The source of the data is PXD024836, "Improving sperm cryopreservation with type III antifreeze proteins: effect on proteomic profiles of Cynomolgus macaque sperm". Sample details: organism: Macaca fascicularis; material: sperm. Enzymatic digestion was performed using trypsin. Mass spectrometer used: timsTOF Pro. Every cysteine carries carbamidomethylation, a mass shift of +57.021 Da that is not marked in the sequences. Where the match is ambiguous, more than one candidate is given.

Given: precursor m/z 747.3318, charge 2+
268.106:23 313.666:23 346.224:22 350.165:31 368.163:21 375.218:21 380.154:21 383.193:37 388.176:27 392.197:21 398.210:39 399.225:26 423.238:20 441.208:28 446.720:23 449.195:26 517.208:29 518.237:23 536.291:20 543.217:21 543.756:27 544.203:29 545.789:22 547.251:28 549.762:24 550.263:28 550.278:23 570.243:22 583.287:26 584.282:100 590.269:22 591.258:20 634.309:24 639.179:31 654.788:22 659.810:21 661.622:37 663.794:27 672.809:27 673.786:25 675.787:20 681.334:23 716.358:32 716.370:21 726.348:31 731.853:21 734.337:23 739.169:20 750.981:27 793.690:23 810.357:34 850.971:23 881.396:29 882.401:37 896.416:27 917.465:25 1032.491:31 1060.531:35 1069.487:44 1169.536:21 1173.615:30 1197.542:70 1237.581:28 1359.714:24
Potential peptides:
  FHLGEPEASTQFM	near certain, 99%
Calculated monoisotopic mass: 1492.6657 Da
Matched intensity: 18%
Bonds covered: 6 of 12
Residues whose order the peaks leave open: F1-E5, E7-A8, S9-T10
Peak labels:
268.106 23 ?
313.666 23 ?
346.224 22 ?
350.165 31 ?
368.163 21 ?
375.218 21 ?
380.154 21 ?
383.193 37 ?
388.176 27 ?
392.197 21 ?
398.210 39 ?
399.225 26 ?
423.238 20 ?
441.208 28 b8^2
446.720 23 ?
449.195 26 ?
517.208 29 ?
518.237 23 ?
536.291 20 ?
543.217 21 ?
543.756 27 ?
544.203 29 ?
545.789 22 ?
547.251 28 ?
549.762 24 ?
550.263 28 ?
550.278 23 ?
570.243 22 ?
583.287 26 ?
584.282 100 b5
590.269 22 b11-H2O^2
591.258 20 ?
634.309 24 ?
639.179 31 ?
654.788 22 ?
659.810 21 ?
661.622 37 ?
663.794 27 ?
672.809 27 b12^2
673.786 25 ?
675.787 20 ?
681.334 23 b6
716.358 32 ?
716.370 21 ?
726.348 31 ?
731.853 21 ?
734.337 23 ?
739.169 20 ?
750.981 27 ?
793.690 23 ?
810.357 34 ?
850.971 23 ?
881.396 29 ?
882.401 37 ?
896.416 27 ?
917.465 25 ?
1032.491 31 ?
1060.531 35 ?
1069.487 44 b10
1169.536 21 ?
1173.615 30 ?
1197.542 70 b11
1237.581 28 ?
1359.714 24 ?